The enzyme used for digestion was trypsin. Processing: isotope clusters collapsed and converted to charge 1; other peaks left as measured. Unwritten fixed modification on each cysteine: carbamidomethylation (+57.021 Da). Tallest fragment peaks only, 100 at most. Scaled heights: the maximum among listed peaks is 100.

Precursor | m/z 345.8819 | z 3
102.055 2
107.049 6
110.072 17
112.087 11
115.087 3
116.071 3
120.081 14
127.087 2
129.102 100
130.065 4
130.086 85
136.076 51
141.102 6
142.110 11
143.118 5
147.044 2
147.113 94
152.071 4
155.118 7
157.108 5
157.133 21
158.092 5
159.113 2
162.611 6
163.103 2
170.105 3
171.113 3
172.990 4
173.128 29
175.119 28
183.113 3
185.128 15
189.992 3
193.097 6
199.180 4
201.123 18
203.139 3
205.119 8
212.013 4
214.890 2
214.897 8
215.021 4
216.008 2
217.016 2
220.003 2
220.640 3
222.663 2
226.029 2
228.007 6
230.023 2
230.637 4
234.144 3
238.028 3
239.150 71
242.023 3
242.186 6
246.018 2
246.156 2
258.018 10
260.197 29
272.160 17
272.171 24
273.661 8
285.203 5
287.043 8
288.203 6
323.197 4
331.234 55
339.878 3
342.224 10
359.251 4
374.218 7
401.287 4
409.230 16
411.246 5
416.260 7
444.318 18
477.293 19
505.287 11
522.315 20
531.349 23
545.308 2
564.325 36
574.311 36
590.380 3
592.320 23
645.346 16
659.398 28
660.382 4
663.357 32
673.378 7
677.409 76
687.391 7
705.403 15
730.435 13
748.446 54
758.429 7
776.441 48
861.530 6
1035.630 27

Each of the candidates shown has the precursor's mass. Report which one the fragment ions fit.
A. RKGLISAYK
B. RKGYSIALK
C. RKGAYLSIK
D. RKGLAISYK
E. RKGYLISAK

The answer is B.

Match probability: 0.99
Assigned peaks: 112.087 [imm(R-NH3)], 129.102 [y1-H2O], 130.086 [y1-NH3], 136.076 [imm(Y)], 147.113 [y1], 162.611 [b3-H2O 2+], 163.103 [b3-NH3 2+], 222.663 [y4 2+], 242.186 [y2-H2O], 260.197 [y2], 272.160 [internal SIA], 285.203 [b2], 331.234 [y3], 339.878 [precursor-H2O 3+], 342.224 [b3], 444.318 [y4], 477.293 [a4], 505.287 [b4], 531.349 [y5], 564.325 [a5], 574.311 [b5-H2O], 592.320 [b5], 677.409 [a6], 687.391 [b6-H2O], 705.403 [b6], 748.446 [a7], 758.429 [b7-H2O], 776.441 [b7], 1035.630 [precursor]